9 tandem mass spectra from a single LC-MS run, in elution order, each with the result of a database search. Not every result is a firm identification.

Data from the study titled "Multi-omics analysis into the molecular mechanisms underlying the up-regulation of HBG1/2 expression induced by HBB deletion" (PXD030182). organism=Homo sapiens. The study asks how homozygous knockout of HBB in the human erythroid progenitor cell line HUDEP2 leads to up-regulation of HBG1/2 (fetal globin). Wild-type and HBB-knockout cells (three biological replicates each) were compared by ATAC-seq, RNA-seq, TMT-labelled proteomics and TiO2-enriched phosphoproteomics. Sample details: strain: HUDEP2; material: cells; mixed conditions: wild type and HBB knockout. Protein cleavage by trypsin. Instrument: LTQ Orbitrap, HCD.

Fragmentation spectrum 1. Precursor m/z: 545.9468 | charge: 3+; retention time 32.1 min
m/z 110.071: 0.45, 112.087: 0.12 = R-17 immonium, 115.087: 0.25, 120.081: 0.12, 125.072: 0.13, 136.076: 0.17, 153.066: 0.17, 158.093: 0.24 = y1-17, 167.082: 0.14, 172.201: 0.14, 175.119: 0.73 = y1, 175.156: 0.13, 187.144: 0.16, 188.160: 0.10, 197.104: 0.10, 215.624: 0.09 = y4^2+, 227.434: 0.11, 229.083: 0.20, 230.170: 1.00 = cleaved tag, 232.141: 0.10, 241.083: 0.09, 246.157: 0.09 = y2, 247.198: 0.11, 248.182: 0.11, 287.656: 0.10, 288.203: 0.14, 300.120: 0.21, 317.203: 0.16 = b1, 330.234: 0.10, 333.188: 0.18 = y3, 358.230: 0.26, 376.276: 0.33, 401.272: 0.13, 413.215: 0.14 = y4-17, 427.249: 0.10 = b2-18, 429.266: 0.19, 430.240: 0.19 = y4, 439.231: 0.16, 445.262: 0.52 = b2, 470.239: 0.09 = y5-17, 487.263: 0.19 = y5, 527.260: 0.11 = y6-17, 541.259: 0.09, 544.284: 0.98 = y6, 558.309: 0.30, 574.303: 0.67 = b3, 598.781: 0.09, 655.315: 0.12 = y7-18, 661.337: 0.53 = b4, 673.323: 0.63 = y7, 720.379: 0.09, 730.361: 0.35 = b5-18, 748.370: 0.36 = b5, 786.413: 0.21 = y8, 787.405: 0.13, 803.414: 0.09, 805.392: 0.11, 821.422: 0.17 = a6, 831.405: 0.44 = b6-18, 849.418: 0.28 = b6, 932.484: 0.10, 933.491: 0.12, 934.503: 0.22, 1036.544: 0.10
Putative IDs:
1. [TMT6plex]-SQESSTLEGGPSAR via the M+1 peak, probability 0.99

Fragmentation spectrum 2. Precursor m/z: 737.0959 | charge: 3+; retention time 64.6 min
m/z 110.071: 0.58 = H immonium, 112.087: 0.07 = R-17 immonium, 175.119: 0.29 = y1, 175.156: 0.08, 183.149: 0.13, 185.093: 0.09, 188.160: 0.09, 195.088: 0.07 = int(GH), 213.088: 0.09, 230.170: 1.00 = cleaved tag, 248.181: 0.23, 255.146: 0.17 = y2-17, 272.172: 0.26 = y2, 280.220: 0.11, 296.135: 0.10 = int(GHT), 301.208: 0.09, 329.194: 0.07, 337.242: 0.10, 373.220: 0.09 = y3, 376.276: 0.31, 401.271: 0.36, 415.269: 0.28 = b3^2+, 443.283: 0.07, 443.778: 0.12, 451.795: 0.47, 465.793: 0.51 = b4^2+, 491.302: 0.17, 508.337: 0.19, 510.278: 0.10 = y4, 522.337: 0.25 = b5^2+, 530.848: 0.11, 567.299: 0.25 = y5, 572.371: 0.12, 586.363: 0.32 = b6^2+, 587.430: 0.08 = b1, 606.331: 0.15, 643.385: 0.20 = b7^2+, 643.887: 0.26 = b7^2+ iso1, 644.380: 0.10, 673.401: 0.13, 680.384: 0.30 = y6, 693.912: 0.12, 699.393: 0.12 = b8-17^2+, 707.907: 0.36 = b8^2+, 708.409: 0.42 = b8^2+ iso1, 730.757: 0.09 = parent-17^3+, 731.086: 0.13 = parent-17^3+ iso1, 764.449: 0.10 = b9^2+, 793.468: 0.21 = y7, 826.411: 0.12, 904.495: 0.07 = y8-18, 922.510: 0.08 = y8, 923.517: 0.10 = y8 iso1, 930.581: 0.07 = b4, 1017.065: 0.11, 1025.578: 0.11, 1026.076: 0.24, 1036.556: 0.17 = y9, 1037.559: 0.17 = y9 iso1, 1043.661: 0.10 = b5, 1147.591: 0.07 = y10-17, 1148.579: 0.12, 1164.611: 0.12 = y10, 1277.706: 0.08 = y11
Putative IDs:
1. [TMT6plex]-K[TMT6plex]NQTLQNEILGHTPR via the M+2 peak, probability 0.99

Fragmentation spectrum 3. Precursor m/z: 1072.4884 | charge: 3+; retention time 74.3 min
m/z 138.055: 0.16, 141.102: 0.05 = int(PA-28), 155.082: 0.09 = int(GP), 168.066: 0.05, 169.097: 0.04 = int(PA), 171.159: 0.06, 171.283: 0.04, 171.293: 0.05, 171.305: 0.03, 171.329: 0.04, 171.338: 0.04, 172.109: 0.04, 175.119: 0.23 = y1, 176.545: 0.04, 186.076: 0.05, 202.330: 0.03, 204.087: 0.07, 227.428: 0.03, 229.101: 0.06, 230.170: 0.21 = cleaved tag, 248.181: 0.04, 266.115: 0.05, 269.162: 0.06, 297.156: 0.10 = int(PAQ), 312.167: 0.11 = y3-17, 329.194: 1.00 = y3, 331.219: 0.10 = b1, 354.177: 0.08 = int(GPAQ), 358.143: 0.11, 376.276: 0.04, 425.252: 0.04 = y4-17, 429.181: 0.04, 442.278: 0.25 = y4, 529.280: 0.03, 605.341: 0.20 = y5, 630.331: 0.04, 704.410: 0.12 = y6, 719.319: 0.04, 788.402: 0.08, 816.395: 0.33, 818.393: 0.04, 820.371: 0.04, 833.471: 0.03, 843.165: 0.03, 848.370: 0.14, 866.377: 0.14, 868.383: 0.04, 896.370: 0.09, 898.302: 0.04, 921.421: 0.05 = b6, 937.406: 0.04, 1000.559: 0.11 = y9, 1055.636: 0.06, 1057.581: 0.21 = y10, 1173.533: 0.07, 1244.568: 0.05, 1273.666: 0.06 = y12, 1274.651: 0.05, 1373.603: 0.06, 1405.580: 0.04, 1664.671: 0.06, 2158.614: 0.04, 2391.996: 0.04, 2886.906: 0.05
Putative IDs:
1. [+229.1629]-TC[+71.0371]ETGEPM[+15.9949]EAESGDTSSEGPAQVYLPGR via the M+1 peak, probability 0.90

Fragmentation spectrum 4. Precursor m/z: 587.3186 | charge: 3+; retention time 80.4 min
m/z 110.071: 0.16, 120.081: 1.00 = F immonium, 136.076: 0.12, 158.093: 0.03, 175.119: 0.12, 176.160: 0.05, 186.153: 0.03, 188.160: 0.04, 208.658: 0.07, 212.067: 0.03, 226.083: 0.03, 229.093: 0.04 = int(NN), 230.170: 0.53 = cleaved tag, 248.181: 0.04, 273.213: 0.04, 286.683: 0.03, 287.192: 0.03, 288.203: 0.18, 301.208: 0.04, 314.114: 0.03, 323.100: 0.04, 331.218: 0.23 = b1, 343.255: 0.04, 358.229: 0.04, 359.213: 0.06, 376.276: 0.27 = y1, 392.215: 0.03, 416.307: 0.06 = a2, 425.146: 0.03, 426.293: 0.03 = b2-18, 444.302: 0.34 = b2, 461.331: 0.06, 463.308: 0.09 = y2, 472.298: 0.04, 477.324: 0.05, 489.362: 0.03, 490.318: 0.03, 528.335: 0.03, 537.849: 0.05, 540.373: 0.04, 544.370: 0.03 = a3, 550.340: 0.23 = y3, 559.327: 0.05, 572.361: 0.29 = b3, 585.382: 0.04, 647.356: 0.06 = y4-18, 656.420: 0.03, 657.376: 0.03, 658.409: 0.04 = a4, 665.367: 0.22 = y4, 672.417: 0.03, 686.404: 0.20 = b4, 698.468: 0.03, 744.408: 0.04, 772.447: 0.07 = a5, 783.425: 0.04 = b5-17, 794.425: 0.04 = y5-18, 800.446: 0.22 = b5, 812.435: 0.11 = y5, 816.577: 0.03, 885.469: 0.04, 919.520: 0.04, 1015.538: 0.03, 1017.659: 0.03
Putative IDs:
1. [TMT6plex]-TIQNNFFDSSK[TMT6plex] via the M+1 peak, probability 0.99

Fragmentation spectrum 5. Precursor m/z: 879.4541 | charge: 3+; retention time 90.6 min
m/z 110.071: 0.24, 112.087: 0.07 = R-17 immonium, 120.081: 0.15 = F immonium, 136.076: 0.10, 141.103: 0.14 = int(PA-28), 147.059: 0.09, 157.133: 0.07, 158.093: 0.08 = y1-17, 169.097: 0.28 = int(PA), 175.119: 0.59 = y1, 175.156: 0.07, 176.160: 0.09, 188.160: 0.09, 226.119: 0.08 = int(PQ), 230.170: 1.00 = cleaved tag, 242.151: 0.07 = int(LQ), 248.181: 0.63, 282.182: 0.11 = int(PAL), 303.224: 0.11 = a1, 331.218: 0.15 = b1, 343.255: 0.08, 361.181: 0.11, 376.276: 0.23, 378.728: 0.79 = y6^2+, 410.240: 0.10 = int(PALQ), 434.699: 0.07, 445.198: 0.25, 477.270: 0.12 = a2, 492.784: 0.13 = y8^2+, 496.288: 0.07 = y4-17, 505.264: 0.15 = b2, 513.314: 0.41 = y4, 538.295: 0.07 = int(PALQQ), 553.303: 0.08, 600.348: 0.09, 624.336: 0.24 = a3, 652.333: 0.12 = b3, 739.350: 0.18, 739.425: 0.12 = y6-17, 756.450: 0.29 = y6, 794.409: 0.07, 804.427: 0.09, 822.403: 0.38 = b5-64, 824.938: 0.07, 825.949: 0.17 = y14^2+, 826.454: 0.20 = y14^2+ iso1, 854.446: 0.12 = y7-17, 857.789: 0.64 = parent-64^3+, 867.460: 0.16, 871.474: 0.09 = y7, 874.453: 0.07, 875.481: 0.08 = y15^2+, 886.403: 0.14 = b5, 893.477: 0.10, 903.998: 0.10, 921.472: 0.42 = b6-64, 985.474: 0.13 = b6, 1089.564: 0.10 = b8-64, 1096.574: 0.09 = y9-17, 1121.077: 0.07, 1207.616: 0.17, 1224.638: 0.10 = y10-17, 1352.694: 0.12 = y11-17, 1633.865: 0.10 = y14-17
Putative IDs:
1. [+229.1629]-TC[+71.0371]FSM[+15.9949]VPALQQELDSRPQLR via the M+1 peak, probability 0.90

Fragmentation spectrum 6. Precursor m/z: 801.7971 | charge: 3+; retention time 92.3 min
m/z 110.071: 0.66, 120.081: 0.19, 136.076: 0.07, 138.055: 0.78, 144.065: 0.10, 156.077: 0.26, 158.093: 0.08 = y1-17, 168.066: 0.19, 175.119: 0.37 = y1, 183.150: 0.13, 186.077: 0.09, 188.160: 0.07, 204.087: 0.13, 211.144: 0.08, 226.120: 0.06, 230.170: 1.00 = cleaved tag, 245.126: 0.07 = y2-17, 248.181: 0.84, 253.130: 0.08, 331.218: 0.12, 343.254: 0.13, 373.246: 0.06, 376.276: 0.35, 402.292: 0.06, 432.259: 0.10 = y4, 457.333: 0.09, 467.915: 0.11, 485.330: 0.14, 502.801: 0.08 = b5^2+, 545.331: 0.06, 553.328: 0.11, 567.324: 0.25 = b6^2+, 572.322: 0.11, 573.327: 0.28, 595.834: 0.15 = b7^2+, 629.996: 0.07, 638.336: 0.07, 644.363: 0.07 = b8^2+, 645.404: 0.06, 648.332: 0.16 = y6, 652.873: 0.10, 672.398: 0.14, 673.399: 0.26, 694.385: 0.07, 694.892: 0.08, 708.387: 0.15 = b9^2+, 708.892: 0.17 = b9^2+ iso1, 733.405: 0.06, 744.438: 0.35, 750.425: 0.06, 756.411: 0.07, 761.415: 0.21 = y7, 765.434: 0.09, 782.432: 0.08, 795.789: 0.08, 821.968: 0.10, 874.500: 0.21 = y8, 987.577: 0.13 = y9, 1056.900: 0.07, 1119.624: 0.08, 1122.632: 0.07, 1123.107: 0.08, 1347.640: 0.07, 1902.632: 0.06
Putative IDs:
1. [TMT6plex]-K[TMT6plex]TMQGEGPQLLLSEAVSR via the M+1 peak, probability 0.75
2. [TMT6plex]-K[TMT6plex]TMQGEGPQ[Deamidated]LLLSEAVSR, probability 0.15

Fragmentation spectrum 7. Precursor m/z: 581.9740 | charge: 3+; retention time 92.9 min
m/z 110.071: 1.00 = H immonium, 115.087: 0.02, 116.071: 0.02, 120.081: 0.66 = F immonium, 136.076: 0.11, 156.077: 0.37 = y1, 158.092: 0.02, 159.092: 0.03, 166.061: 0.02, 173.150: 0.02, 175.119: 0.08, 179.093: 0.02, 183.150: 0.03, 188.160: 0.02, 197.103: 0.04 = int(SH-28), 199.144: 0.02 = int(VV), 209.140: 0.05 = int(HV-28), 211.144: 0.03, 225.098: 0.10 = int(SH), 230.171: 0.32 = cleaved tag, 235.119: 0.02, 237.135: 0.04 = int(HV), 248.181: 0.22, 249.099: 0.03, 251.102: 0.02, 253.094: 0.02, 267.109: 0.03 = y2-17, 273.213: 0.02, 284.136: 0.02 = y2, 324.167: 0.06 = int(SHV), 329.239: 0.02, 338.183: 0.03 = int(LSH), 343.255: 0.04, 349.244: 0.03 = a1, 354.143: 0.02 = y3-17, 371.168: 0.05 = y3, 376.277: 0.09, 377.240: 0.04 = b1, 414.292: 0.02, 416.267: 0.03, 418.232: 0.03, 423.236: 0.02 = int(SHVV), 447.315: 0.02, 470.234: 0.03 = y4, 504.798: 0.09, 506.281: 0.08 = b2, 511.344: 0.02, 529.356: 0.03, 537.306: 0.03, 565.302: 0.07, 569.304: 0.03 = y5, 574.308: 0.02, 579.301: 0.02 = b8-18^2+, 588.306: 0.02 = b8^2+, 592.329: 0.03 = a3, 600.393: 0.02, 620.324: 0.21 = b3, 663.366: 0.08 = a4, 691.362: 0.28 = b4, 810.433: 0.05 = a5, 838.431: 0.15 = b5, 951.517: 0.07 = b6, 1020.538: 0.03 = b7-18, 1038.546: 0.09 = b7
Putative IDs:
1. [TMT6plex]-FENAFLSHVVSQH, probability 0.99

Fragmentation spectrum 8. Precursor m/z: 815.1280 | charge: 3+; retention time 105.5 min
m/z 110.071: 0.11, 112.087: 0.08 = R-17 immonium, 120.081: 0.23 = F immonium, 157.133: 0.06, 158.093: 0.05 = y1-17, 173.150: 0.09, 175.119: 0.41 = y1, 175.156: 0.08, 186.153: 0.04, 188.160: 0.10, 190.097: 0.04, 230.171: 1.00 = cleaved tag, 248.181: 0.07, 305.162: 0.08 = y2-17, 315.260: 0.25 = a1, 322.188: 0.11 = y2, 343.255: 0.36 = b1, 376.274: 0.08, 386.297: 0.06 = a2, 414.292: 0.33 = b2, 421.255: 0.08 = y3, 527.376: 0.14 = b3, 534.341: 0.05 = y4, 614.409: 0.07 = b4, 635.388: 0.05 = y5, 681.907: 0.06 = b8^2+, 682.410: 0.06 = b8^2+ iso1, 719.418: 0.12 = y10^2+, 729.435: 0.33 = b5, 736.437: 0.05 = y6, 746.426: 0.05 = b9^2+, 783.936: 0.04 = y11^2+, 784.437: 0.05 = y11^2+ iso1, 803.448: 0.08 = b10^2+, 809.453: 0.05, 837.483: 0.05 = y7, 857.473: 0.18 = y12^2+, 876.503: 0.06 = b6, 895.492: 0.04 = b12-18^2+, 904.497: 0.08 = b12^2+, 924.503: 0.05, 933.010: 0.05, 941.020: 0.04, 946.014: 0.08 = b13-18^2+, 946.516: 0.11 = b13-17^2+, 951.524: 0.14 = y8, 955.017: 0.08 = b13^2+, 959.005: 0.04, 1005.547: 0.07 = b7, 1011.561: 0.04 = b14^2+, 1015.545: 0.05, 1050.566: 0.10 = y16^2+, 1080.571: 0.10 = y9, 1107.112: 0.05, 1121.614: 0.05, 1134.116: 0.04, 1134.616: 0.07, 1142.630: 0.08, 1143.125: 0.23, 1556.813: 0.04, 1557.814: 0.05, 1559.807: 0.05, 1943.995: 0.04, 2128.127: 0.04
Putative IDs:
1. [TMT6plex]-LALSDFEK[TMT6plex]ENTTTIVFR via the M+1 peak, probability 0.99

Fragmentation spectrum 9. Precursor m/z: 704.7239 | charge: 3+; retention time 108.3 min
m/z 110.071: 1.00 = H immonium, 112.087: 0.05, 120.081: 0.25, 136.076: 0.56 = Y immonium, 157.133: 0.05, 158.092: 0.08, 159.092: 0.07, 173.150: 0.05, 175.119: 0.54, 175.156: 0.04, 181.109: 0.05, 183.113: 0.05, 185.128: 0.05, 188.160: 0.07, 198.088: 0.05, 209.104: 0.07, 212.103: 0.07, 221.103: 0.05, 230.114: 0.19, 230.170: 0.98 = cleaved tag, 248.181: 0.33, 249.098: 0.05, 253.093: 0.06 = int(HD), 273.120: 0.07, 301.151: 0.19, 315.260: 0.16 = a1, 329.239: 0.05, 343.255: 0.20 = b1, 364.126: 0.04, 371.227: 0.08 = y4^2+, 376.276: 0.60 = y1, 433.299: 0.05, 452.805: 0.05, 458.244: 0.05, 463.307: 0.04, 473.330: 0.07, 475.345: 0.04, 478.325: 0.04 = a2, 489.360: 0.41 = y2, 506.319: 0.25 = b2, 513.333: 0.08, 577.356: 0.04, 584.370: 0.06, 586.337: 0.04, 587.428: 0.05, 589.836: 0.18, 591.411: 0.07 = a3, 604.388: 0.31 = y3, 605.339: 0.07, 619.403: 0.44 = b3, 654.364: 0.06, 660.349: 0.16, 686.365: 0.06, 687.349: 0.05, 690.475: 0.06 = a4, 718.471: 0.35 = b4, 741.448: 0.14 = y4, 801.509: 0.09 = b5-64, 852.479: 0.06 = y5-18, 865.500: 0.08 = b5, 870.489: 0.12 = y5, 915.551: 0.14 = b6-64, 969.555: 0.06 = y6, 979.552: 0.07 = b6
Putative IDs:
1. [TMT6plex]-IYIVM[Oxidation]NYVEHDLK[TMT6plex] via the M+1 peak, probability 0.95